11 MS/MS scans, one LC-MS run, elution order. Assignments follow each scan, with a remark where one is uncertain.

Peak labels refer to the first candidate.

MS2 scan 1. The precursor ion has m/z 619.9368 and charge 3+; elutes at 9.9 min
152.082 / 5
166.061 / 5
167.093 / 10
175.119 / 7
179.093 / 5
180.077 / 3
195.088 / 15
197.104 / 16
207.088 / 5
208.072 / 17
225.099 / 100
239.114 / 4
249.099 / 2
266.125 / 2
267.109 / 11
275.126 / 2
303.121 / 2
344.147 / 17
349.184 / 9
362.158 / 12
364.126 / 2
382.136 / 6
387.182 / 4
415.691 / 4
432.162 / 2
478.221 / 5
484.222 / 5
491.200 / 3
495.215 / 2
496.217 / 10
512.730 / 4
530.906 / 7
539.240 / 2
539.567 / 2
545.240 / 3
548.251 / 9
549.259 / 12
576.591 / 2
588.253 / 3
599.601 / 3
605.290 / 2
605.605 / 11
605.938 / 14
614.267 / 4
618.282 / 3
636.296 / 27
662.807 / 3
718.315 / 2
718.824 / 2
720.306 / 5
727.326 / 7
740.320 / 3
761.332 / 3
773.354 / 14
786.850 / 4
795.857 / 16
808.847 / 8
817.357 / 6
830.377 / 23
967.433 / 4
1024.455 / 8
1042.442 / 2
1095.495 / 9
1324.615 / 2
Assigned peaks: {"175.119": "y1 +R", "349.184": "y3 +SS", "549.259": "y5 +AE", "636.296": "y6 +S", "773.354": "y7 +H", "387.182": "y7^2", "830.377": "y8 +G", "415.691": "y8^2", "967.433": "y9 +H", "484.222": "y9^2", "1024.455": "y10 +G", "512.730": "y10^2", "1095.495": "y11 +A", "548.251": "y11^2", "817.357": "y15^2", "545.240": "y15^3", "225.099": "b2 +SH", "362.158": "b3 +H", "491.200": "b4 +E", "618.282": "y6-H2O", "539.240": "y11-H2O^2", "740.320": "y14-NH3^2", "808.847": "y15-NH3^2", "207.088": "b2-H2O", "344.147": "b3-H2O", "197.104": "a2", "614.267": "p-NH3^3", "167.093": "internal GH-CO", "195.088": "internal GH", "239.114": "internal HE-CO", "249.099": "internal HE-H2O", "266.125": "internal AGH", "267.109": "internal HE", "275.126": "internal HH", "364.126": "internal HED-H2O", "382.136": "internal HED"}
ID: SHHEDR[+0.9840]AGHGHSAESSR
Reliability: probable, 90%
Theoretical neutral mass: 1856.7898 Da
Precursor error: -0.7 ppm
Protein match: Filaggrin (FLG, P20930)

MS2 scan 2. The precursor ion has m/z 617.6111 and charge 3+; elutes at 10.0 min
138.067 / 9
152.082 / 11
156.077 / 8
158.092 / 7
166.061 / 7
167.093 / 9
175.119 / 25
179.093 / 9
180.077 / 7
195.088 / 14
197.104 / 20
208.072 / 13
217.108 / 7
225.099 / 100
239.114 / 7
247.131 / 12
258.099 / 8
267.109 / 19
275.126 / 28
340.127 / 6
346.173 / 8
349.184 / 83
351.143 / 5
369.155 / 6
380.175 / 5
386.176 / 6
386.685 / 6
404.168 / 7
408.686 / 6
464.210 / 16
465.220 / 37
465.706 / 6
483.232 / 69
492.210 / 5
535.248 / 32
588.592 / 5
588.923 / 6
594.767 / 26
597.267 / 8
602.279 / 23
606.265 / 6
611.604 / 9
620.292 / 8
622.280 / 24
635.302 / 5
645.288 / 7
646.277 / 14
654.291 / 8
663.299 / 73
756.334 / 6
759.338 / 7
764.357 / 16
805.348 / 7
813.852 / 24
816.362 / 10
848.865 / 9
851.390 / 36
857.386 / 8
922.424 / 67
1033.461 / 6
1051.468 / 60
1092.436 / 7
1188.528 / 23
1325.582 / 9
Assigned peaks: {"175.119": "y1 +R", "349.184": "y3 +SS", "464.210": "y4 +D", "535.248": "y5 +A", "764.357": "y7 +TQ", "851.390": "y8 +S", "922.424": "y9 +A", "1051.468": "y10 +E", "1325.582": "y12 +HH", "857.386": "y16^2", "225.099": "b2 +HS", "369.155": "b4 +GS", "663.299": "b6 +R[+0.9840]H", "1188.528": "b11", "594.767": "b11^2", "158.092": "y1-NH3", "1033.461": "y10-H2O", "654.291": "y12-H2O^2", "805.348": "y15-NH3^2", "848.865": "y16-NH3^2", "351.143": "b4-H2O", "645.288": "b6-H2O", "646.277": "b6-NH3", "492.210": "b9-NH3^2", "197.104": "a2", "635.302": "a6", "611.604": "p-H2O^3", "239.114": "internal HE-CO", "247.131": "internal HH-CO", "267.109": "internal HE", "275.126": "internal HH", "404.168": "internal HHE"}
ID: HSGSR[+0.9840]HHEASTQADSSR
Reliability: probable, 90%
Theoretical neutral mass: 1849.8052 Da
Precursor error: +3.4 ppm
Protein match: Filaggrin (FLG, P20930)

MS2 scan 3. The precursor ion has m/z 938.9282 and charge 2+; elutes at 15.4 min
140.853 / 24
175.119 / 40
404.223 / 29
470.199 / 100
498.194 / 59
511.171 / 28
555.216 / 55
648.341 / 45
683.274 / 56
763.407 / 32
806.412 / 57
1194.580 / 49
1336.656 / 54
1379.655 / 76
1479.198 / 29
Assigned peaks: {"175.119": "y1 +R", "648.341": "y5", "806.412": "y7 +SA", "1379.655": "y13", "498.194": "b5", "555.216": "b6 +G", "470.199": "a5"}
ID: SDASHGQ[+0.9840]SGSRSASRETR
Reliability: possible, 55%
Alternatives: SDASHGQSGSRSASRETR with an M+1 precursor [unlikely, 5%]
The 1 Da shift has two readings: isotope or deamidation.

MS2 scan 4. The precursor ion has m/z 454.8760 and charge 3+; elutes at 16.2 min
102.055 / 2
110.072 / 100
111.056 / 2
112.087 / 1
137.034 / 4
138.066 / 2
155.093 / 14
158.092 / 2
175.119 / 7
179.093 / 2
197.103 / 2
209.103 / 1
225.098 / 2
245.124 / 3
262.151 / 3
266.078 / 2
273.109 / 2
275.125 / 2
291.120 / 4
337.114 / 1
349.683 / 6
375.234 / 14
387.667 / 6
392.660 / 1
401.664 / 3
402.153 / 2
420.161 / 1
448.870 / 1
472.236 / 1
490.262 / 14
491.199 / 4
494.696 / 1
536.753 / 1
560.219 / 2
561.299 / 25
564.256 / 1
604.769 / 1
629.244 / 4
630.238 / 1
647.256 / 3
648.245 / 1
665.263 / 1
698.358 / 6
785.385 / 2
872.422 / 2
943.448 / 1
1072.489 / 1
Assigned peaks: {"175.119": "y1 +R", "262.151": "y2 +S", "375.234": "y3 +I", "490.262": "y4 +D", "561.299": "y5 +A", "698.358": "y6 +H", "349.683": "y6^2", "785.385": "y7 +S", "872.422": "y8 +S", "472.236": "y9^2 +A", "536.753": "y10^2 +E", "291.120": "b2 +HH[+15.9949]", "420.161": "b3 +E", "491.199": "b4 +A", "665.263": "b6 +SS", "401.664": "b7^2 +H", "494.696": "b9^2 +AD", "158.092": "y1-NH3", "245.124": "y2-NH3", "604.769": "y11-NH3^2", "273.109": "b2-H2O", "402.153": "b3-H2O", "560.219": "b5-H2O", "647.256": "b6-H2O", "392.660": "b7-H2O^2", "448.870": "p-H2O^3", "197.103": "internal SH-CO", "209.103": "internal HA", "225.098": "internal SH", "102.055": "E immonium", "110.072": "H immonium", "112.087": "R-NH3 immonium"}
ID: HH[+15.9949]EASSHADISR
Reliability: possible, 50%
Alternatives: H[+15.9949]HEASSHADISR [unlikely, 25%]
The fragments leave the site open.

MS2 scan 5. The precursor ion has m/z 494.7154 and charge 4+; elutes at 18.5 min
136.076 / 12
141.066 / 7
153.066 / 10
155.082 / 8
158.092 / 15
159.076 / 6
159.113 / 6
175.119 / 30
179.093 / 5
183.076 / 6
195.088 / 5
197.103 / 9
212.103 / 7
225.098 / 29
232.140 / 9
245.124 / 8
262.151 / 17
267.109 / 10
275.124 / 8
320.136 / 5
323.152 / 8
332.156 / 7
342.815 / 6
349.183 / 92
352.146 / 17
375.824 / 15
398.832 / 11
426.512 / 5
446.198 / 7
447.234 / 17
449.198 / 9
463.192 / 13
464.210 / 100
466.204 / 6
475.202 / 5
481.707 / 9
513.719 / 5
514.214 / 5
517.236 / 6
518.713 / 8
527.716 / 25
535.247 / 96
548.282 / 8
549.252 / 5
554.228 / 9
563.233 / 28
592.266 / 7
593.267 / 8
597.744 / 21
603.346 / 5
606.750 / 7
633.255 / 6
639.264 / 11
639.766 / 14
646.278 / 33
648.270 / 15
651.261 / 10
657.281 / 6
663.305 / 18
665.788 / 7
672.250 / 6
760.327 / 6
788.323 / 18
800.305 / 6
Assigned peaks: {"175.119": "y1 +R", "262.151": "y2 +S", "349.183": "y3 +S", "464.210": "y4 +D", "535.247": "y5 +A", "663.305": "y6 +Q", "332.156": "y6^2", "225.098": "b2 +HS", "651.261": "b5 +W[+15.9949]SH", "788.323": "b6 +H", "463.192": "b7^2 +H", "527.716": "b8^2 +E", "352.146": "b8^3", "563.233": "b9^2 +A", "375.824": "b9^3", "606.750": "b10^2 +S", "657.281": "b11^2 +T", "158.092": "y1-NH3", "245.124": "y2-NH3", "446.198": "y4-H2O", "646.278": "y6-NH3", "323.152": "y6-H2O^2", "633.255": "b5-H2O", "518.713": "b8-H2O^2", "554.228": "b9-H2O^2", "597.744": "b10-H2O^2", "648.270": "b11-H2O^2", "197.103": "a2", "760.327": "a6", "141.066": "internal AS-H2O", "159.076": "internal AS", "267.109": "internal HE", "275.124": "internal HH", "475.202": "internal HHEA"}
ID: HSW[+15.9949]SHHHEASTQADSSR
Reliability: possible, 55%
Alternatives: HSWSH[+15.9949]HHEASTQADSSR [unlikely, 15%]
The fragments leave the site open.

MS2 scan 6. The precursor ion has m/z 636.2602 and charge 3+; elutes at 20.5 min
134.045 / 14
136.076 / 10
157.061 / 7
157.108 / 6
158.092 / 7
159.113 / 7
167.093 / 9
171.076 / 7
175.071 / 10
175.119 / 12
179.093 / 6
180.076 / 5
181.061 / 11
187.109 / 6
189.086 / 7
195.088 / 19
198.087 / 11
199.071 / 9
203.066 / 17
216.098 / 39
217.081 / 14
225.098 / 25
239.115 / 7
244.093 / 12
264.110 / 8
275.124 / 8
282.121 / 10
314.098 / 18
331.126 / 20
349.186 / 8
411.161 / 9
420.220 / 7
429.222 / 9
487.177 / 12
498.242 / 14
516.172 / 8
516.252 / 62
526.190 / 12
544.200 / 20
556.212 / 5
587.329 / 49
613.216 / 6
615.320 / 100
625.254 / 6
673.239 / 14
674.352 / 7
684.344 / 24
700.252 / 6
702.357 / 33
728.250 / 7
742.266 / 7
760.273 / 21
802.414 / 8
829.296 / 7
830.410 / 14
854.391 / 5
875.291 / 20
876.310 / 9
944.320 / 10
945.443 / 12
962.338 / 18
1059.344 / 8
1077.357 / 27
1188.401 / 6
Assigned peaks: {"134.045": "y1 +D", "487.177": "y4 +HSE", "244.093": "y4^2", "544.200": "y5 +G", "673.239": "y6 +E", "760.273": "y7 +S", "875.291": "y8 +D", "962.338": "y9 +S", "1077.357": "y10 +D", "429.222": "b4", "516.252": "b5 +S", "615.320": "b6 +V", "702.357": "b7 +S", "830.410": "b8 +Q", "945.443": "b9 +D", "526.190": "y5-H2O", "742.266": "y7-H2O", "944.320": "y9-H2O", "1059.344": "y10-H2O", "1188.401": "y11-NH3", "498.242": "b5-H2O", "684.344": "b7-H2O", "587.329": "a6", "802.414": "a8", "157.061": "internal SS-H2O", "159.113": "internal SV-CO", "167.093": "internal GH-CO", "175.071": "internal SS", "187.109": "internal SV", "189.086": "internal SE-CO", "195.088": "internal GH", "198.087": "internal SQ-H2O", "199.071": "internal SE-H2O", "203.066": "internal DS", "216.098": "internal SQ", "217.081": "internal SE", "225.098": "internal HS", "264.110": "internal GHS-H2O", "282.121": "internal GHS", "331.126": "internal SQD", "411.161": "internal SEGH"}
ID: RQGSSVSQDSDSEGHSED
Reliability: confident, 99%
Theoretical neutral mass: 1905.7573 Da
Precursor error: +0.8 ppm
Protein match: Filaggrin (FLG, P20930)

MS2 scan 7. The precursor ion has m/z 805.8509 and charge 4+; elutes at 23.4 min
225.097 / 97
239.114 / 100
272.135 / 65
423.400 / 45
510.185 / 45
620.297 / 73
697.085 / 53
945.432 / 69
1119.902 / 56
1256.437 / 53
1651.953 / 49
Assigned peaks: {"620.297": "y5", "945.432": "y8 +SHT", "272.135": "b6^2"}
ID: GGRQGSHYEQSVDSSGHSGSHHSHTTSQER with an M+1 precursor
Reliability: unlikely, 30%
Alternatives: GGRQGSHYEQ[+0.9840]SVDSSGHSGSHHSHTTSQER [unlikely, 15%]; GGRQ[+0.9840]GSHYEQSVDSSGHSGSHHSHTTSQER [unlikely, 15%]
The 1 Da shift has two readings: isotope or deamidation.

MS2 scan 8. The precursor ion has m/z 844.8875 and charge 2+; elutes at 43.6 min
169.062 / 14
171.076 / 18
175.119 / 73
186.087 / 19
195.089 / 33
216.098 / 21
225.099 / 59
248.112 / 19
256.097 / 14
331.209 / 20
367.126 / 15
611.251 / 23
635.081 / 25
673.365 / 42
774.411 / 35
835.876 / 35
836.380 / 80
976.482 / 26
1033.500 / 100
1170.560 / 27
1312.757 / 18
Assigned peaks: {"175.119": "y1 +R", "331.209": "y3 +GV", "673.365": "y7", "774.411": "y8 +T", "976.482": "y9 +W[+15.9949]", "1033.500": "y10 +G", "1170.560": "y11 +H", "216.098": "b2 +QS", "835.876": "p-H2O^2", "836.380": "p-NH3^2", "195.089": "internal HG", "225.099": "internal SH"}
ID: QSESSHGW[+15.9949]TGPSTGVR
Reliability: probable, 90%
Theoretical neutral mass: 1687.7550 Da
Precursor error: +3.2 ppm
Protein match: Filaggrin (FLG, P20930)

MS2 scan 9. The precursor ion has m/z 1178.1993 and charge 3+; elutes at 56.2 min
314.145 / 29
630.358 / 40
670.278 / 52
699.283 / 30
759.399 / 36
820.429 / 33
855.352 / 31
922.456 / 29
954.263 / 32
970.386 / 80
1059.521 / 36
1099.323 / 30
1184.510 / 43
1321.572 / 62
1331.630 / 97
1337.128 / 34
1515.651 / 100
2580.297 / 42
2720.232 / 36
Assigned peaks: {"630.358": "y5", "759.399": "y6 +E", "922.456": "y7 +Y", "1059.521": "y8 +H", "1331.630": "y11 +QGS", "670.278": "b6", "855.352": "b8 +GQ", "970.386": "b9 +D", "1184.510": "b11 +TI", "1321.572": "b12 +H", "1515.651": "b14 +GH"}
ID: HSTSQEGQDTIHGHPGSSSGGRQGSHYEQLVDR with an M+1 precursor
Reliability: possible, 50%
Alternatives: HSTSQEGQDTIHGHPGSSSGGRQ[+0.9840]GSHYEQLVDR [possible, 40%]
The 1 Da shift has two readings: isotope or deamidation.
Protein match: Filaggrin (FLG, P20930)

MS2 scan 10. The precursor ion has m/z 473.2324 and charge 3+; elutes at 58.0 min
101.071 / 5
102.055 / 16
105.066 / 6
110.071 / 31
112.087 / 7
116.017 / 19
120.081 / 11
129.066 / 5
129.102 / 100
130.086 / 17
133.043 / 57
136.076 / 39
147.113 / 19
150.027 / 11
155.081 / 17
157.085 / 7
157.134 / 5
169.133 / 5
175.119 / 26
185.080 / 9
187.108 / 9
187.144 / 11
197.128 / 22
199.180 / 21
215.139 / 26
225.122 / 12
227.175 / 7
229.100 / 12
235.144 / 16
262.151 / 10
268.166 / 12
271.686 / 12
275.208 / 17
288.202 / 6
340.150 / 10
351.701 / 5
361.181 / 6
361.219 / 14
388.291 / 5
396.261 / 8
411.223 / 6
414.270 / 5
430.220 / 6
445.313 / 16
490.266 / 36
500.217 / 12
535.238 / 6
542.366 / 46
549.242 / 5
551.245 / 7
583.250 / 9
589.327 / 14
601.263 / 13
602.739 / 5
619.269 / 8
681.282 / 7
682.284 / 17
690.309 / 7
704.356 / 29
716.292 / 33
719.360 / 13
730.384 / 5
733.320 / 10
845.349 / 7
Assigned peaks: {"147.113": "y1 +K", "275.208": "y2 +K", "388.291": "y3 +I", "445.313": "y4 +G", "542.366": "y5 +P", "271.686": "y5^2", "351.701": "y6^2 +C[+57.0215]", "500.217": "b4", "601.263": "b5 +T", "716.292": "b6 +D", "129.102": "y1-H2O", "130.086": "y1-NH3", "583.250": "b5-H2O", "116.017": "a1", "229.100": "a2", "268.166": "internal PGI", "396.261": "internal PGIK", "133.043": "C(cam) immonium"}
ID: C[+39.9949]LKDTDC[+57.0215]PGIKK
Reliability: likely, 70%

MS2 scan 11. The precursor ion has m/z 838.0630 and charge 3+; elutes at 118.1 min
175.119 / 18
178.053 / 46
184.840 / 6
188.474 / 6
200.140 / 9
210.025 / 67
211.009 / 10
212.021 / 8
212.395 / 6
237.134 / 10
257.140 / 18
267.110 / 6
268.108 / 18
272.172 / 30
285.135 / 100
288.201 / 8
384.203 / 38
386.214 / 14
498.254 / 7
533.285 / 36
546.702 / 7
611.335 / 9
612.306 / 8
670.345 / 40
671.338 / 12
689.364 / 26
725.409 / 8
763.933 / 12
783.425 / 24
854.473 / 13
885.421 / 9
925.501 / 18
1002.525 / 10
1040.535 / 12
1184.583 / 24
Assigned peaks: {"175.119": "y1 +R", "272.172": "y2 +P", "386.214": "y3 +N", "533.285": "y4 +F", "670.345": "y5 +H", "783.425": "y6 +L", "854.473": "y7 +A", "925.501": "y8 +A", "1040.535": "y9 +D", "1184.583": "y11 +GS", "285.135": "b2 +FH", "384.203": "b3 +V", "612.306": "b5 +N[+0.9840]L", "725.409": "b6 +L", "885.421": "b7 +C[+57.0215]", "257.140": "a2", "237.134": "internal HV"}
ID: FHVN[+0.9840]LLC[+57.0215]GEEQGSDAALHFNPR
Reliability: possible, 50%
Alternatives: FHVNLLC[+57.0215]GEEQGSDAALHFNPR with an M+1 precursor [unlikely, 25%]; FHVNLLC[+57.0215]GEEQ[+0.9840]GSDAALHFNPR [unlikely, 5%]
Protein match: Galectin-7 (LGALS7, P47929)

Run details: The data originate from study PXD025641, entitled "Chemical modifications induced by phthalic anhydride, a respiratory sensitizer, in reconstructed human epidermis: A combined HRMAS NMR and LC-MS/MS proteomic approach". The sample analysed here came from Homo sapiens. Recorded for this sample: material: reconstructed human epidermis; treatment: phthalic anhydride (13C). enzyme=trypsin. What were the spectra measured on? Q Exactive HF.